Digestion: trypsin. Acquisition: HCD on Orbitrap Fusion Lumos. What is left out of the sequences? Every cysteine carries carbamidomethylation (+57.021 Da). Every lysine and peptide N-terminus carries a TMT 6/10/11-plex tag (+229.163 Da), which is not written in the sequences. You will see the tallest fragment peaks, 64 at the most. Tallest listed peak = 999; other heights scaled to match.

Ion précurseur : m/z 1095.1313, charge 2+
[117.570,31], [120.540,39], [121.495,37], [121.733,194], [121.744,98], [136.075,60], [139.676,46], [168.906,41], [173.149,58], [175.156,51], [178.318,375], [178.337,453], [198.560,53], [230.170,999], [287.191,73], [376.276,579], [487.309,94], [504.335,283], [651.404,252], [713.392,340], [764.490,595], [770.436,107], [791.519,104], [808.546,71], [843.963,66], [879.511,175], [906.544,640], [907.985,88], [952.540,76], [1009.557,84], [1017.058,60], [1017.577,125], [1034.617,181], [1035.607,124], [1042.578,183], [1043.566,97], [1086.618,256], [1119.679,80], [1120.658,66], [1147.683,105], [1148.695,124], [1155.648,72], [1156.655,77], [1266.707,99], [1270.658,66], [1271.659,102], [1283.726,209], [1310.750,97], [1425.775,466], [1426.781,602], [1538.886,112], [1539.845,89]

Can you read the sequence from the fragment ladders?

The precursor ion (m/z 1095.1313, charge 2+) has a neutral mass of 2188.248 Da.

In the y series, reading runs from the C-terminus and begins at water plus a proton (19.018):
y1 376.276: +357.258 = K(+229.16)
y2 504.335: +128.059 = Q
y3 651.404: +147.069 = F
y4 764.490: +113.086 = L/I
y5 879.511: +115.021 = D
y6 1042.578: +163.067 = Y
y7 1155.648: +113.070 = L/I
y8 1283.726: +128.078 = Q
Last y -> MH+ (whole peptide): 905.53 = a stretch that the mass alone does not identify

b ladder as read from the N-terminus, with a proton (1.007) as the base:
b1 287.191: +286.184 = G with the terminal +229.16
b3 791.519: +504.328 = a gap that fits F + K(+229.16) (order open)
b4 906.544: +115.025 = D
b5 1034.617: +128.073 = Q
b6 1147.683: +113.066 = L/I
b7 1310.750: +163.067 = Y
b8 1425.775: +115.025 = D

What the steps support is G{504.328}DQLYDLFQK; they leave the rest open. Any L could be I.

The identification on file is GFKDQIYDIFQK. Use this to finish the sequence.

- FK(+229.16): calculated 504.326, observed 504.328
Whole peptide: calculated 2188.250 Da, measured 2188.248.

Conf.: 0.99
Marked peaks: 376.276 -> y1 | 504.335 -> y2 | 651.404 -> y3 | 764.490 -> y4 | 879.511 -> y5 | 1042.578 -> y6 | 1155.648 -> y7 | 1283.726 -> y8 | 287.191 -> b1 | 791.519 -> b3 | 906.544 -> b4 | 1034.617 -> b5 | 1147.683 -> b6 | 1310.750 -> b7 | 1425.775 -> b8 | 713.392 -> b8^2 | 487.309 -> y2-NH3 | 1266.707 -> y8-NH3 | 1017.577 -> b5-NH3 | 1086.618 -> parent-NH3^2 | 136.075 -> imm(Y) | 230.170 -> cleaved tag | 1148.695 -> b6 isotope | 1156.655 -> y7 isotope | 1426.781 -> b8 isotope